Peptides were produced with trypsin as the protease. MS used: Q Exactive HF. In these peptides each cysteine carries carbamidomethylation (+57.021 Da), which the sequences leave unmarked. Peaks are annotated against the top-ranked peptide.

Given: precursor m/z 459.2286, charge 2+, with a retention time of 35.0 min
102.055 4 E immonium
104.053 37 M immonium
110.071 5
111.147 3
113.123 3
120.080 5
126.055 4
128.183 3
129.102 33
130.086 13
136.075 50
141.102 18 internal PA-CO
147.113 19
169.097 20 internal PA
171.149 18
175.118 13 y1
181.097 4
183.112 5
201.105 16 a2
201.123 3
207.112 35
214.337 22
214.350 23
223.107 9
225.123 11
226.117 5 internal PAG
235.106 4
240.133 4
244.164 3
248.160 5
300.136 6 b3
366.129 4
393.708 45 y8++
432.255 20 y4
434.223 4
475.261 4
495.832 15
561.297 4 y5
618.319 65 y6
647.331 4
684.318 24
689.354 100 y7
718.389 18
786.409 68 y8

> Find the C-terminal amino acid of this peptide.
Residue: arginine (R).

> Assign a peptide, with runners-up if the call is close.
MPAGEAVSR (near certain)

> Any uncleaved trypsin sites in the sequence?
None present.

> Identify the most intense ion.
m/z 689.354 is identified as y7, representing the last 7 residues (AGEAVSR), charge 1+.

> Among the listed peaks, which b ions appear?
b3.

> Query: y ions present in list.
y1, y4, y5, y6, y7 and y8.